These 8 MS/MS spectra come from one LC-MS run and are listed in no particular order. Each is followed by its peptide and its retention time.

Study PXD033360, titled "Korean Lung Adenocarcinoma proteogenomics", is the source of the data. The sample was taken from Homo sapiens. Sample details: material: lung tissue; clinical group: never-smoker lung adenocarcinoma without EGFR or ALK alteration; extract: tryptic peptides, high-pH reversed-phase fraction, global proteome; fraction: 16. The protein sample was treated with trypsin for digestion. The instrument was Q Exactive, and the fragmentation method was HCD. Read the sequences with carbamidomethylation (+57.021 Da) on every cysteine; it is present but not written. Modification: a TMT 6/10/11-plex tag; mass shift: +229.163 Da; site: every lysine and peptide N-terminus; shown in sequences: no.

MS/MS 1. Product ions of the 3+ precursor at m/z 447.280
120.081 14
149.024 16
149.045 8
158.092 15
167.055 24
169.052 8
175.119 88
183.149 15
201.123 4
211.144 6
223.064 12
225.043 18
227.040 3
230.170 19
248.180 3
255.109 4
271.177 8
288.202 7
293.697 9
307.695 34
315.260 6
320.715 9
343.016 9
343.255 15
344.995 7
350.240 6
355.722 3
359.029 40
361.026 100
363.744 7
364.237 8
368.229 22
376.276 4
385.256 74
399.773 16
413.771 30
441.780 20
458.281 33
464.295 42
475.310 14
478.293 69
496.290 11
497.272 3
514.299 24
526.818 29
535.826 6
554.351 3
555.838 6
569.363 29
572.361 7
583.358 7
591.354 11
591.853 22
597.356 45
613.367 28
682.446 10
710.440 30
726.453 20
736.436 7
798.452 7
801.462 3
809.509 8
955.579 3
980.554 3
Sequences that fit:
1) LDRLVEPLR | high
What each peak is:
* 158.092 = y1-NH3
* 175.119 = y1
* 183.149 = PL-CO internal
* 211.144 = PL internal
* 230.170 = tag ion
* 271.177 = y2-NH3
* 288.202 = y2
* 307.695 = b3 2+
* 315.260 = a1
* 343.255 = b1
* 355.722 = b4-NH3 2+
* 364.237 = b4 2+
* 368.229 = y3-NH3
* 385.256 = y3
* 413.771 = b5 2+
* 441.780 = y7 2+
* 458.281 = b2
* 478.293 = b6 2+
* 496.290 = y4-H2O
* 497.272 = y4-NH3
* 514.299 = y4
* 526.818 = b7 2+
* 583.358 = b8 2+
* 597.356 = b3-NH3
* 613.367 = y5
* 710.440 = b4-NH3
* 726.453 = y6
* 809.509 = b5-NH3
* 955.579 = b6
* 980.554 = y8-NH3
RT (min): 140.7

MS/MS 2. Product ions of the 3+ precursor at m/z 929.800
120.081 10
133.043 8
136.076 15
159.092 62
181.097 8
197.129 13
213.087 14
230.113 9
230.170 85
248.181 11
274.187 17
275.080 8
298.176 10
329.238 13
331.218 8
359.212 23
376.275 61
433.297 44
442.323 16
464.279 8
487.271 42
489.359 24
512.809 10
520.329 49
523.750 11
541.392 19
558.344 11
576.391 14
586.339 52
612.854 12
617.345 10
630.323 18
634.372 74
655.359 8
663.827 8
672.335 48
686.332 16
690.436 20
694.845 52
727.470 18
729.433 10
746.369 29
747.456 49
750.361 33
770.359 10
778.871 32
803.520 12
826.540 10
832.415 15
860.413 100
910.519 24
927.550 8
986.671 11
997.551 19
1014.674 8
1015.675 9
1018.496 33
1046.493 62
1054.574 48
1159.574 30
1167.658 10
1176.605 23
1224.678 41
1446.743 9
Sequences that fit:
1) EQVCNWLM(ox)EQGLGSYLNSGK | high
What each peak is:
* 133.043 = imm C(cam)
* 136.076 = imm Y
* 159.092 = imm W
* 230.170 = tag ion
* 275.080 = CN internal
* 331.218 = a1
* 359.212 = b1
* 376.275 = y1
* 433.297 = y2
* 487.271 = b2
* 520.329 = y3
* 558.344 = a3
* 586.339 = b3
* 617.345 = y4-NH3
* 634.372 = y4
* 746.369 = b4
* 747.456 = y5
* 832.415 = a5
* 860.413 = b5
* 910.519 = y6
* 997.551 = y7
* 1018.496 = a6
* 1046.493 = b6
* 1054.574 = y8
* 1159.574 = b7
* 1167.658 = y9
* 1224.678 = y10
RT (min): 158.6

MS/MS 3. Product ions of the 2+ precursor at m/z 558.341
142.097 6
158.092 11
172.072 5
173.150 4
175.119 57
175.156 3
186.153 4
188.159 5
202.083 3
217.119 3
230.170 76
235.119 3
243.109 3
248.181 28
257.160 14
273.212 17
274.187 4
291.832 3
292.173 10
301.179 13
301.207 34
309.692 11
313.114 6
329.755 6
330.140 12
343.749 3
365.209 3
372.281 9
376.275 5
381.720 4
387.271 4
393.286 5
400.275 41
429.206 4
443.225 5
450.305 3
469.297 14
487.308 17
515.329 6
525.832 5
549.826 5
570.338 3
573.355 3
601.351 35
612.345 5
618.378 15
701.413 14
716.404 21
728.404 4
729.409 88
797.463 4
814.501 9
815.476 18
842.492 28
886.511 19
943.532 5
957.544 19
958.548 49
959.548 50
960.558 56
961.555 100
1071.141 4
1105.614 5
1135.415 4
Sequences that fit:
1) AVSNQIVR | high
What each peak is:
* 158.092 = y1-NH3
* 175.119 = y1
* 202.083 = SN internal
* 230.170 = tag ion
* 243.109 = NQ internal
* 257.160 = y2-NH3
* 273.212 = a1
* 274.187 = y2
* 301.207 = b1
* 330.140 = SNQ internal
* 372.281 = a2
* 387.271 = y3
* 400.275 = b2
* 429.206 = VSNQ internal
* 443.225 = SNQI internal
* 469.297 = b3-H2O
* 487.308 = b3
* 515.329 = y4
* 549.826 = precursor-NH3 2+
* 573.355 = a4
* 601.351 = b4
* 612.345 = y5-NH3
* 701.413 = a5
* 716.404 = y6
* 729.409 = b5
* 797.463 = y7-H2O
* 814.501 = a6
* 815.476 = y7
* 842.492 = b6
RT (min): 95.3

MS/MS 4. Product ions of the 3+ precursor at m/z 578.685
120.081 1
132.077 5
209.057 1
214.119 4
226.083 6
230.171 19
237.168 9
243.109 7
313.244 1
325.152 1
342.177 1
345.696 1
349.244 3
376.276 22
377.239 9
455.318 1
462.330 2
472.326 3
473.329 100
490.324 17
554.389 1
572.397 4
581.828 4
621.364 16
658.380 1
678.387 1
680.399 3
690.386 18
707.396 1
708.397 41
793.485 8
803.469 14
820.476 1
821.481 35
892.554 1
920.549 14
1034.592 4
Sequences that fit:
1) FLMSLVNQVPK | high
What each peak is:
* 120.081 = imm F
* 214.119 = VN internal
* 230.171 = tag ion
* 237.168 = y2 2+
* 243.109 = NQ internal
* 342.177 = VNQ internal
* 349.244 = a1
* 376.276 = y1
* 377.239 = b1
* 455.318 = y2-H2O
* 462.330 = a2
* 473.329 = y2
* 490.324 = b2
* 554.389 = y3-H2O
* 572.397 = y3
* 621.364 = b3
* 680.399 = a4
* 690.386 = b4-H2O
* 708.397 = b4
* 793.485 = a5
* 803.469 = b5-H2O
* 821.481 = b5
* 892.554 = a6
* 920.549 = b6
* 1034.592 = b7
RT (min): 171.6

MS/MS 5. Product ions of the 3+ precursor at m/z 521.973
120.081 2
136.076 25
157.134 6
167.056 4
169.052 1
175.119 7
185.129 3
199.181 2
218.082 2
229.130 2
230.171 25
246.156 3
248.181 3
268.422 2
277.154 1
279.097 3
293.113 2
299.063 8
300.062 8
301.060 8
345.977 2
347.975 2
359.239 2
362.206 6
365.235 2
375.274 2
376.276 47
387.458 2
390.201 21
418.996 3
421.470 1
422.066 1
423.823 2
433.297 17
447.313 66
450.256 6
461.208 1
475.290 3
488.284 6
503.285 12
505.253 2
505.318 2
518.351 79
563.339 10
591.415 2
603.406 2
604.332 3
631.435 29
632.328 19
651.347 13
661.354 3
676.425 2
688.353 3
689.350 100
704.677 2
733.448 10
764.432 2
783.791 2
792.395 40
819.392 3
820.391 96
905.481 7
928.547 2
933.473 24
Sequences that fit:
1) CLEGMILAAK | high
What each peak is:
* 157.134 = LA-CO internal
* 185.129 = LA internal
* 230.171 = tag ion
* 362.206 = a1
* 376.276 = y1
* 390.201 = b1
* 447.313 = y2
* 475.290 = a2
* 503.285 = b2
* 518.351 = y3
* 604.332 = a3
* 631.435 = y4
* 632.328 = b3
* 661.354 = a4
* 689.350 = b4
* 792.395 = a5
* 820.391 = b5
* 905.481 = a6
* 933.473 = b6
RT (min): 161.0

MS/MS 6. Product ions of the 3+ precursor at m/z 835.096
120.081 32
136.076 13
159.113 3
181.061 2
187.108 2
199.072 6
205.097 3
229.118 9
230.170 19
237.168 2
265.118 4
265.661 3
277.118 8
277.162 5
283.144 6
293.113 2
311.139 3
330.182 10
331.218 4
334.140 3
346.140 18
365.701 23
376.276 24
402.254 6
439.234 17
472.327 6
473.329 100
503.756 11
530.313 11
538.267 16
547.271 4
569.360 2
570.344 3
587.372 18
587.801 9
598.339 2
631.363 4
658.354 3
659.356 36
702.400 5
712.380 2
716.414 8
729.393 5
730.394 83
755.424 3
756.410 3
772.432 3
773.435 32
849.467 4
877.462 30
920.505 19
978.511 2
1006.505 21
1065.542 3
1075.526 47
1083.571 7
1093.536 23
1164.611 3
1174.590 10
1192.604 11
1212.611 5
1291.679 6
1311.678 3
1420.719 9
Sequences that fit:
1) TAQEAFESVVEYFGENPK | high
What each peak is:
* 120.081 = imm F
* 136.076 = imm Y
* 159.113 = SV-CO internal
* 187.108 = SV internal
* 205.097 = FG internal
* 229.118 = VE internal
* 230.170 = tag ion
* 237.168 = y2 2+
* 265.118 = EY-CO internal
* 277.118 = FE internal
* 283.144 = YF-CO internal
* 293.113 = EY internal
* 311.139 = YF internal
* 331.218 = b1
* 334.140 = FGE internal
* 376.276 = y1
* 402.254 = b2
* 473.329 = y2
* 530.313 = b3
* 569.360 = y3-H2O
* 570.344 = y3-NH3
* 587.372 = y3
* 631.363 = a4
* 659.356 = b4
* 702.400 = a5
* 712.380 = b5-H2O
* 716.414 = y4
* 730.394 = b5
* 755.424 = y5-H2O
* 756.410 = y5-NH3
* 773.435 = y5
* 849.467 = a6
* 877.462 = b6
* 920.505 = y6
* 978.511 = a7
* 1006.505 = b7
* 1065.542 = a8
* 1075.526 = b8-H2O
* 1083.571 = y7
* 1093.536 = b8
* 1164.611 = a9
* 1174.590 = b9-H2O
* 1192.604 = b9
* 1212.611 = y8
* 1291.679 = b10
* 1311.678 = y9
* 1420.719 = b11
RT (min): 177.4

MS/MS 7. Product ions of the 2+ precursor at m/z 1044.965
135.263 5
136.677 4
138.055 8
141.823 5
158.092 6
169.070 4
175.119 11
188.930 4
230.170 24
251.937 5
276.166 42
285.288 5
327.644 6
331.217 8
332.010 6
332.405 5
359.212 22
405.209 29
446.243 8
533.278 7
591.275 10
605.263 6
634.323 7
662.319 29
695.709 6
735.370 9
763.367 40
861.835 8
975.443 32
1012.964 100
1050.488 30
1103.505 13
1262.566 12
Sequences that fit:
1) ESSETPDQFM(ox)TADETR | high
What each peak is:
* 158.092 = y1-NH3
* 175.119 = y1
* 230.170 = tag ion
* 276.166 = y2
* 331.217 = a1
* 359.212 = b1
* 405.209 = y3
* 446.243 = b2
* 533.278 = b3
* 591.275 = y5
* 634.323 = a4
* 662.319 = b4
* 735.370 = a5
* 763.367 = b5
* 975.443 = b7
* 1012.964 = precursor-CH4SO 2+
* 1050.488 = y9-CH4SO
* 1103.505 = b8
* 1262.566 = y11-CH4SO
RT (min): 109.3

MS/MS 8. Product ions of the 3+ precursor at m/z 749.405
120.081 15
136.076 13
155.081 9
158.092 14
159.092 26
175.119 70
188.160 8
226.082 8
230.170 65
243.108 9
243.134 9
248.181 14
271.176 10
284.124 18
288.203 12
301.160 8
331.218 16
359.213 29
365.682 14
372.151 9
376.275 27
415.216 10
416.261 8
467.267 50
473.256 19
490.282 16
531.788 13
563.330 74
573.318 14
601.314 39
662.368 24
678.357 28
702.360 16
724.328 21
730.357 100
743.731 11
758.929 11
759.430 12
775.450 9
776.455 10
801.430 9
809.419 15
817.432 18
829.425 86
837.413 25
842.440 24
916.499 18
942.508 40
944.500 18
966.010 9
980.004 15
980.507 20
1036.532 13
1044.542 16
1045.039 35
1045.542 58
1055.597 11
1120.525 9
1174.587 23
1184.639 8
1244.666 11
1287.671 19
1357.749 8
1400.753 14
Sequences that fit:
1) ENQEVILEEVRDFQLR | high
What each peak is:
* 120.081 = imm F
* 158.092 = y1-NH3
* 175.119 = y1
* 230.170 = tag ion
* 243.108 = NQ internal
* 243.134 = LE internal
* 271.176 = y2-NH3
* 288.203 = y2
* 331.218 = a1
* 359.213 = b1
* 372.151 = NQE internal
* 416.261 = y3
* 467.267 = y7 2+
* 473.256 = b2
* 531.788 = y8 2+
* 563.330 = y4
* 573.318 = a3
* 601.314 = b3
* 678.357 = y5
* 702.360 = a4
* 730.357 = b4
* 743.731 = precursor-NH3 3+
* 758.929 = y12 2+
* 759.430 = y12 2+ M+1
* 801.430 = a5
* 817.432 = y6-NH3
* 829.425 = b5
* 842.440 = b12 2+
* 916.499 = y7-NH3
* 942.508 = b6
* 944.500 = y15 2+
* 980.004 = b14 2+
* 980.507 = b14 2+ M+1
* 1045.542 = y8-NH3
* 1055.597 = b7
* 1174.587 = y9-NH3
* 1184.639 = b8
* 1287.671 = y10-NH3
* 1400.753 = y11-NH3
RT (min): 161.4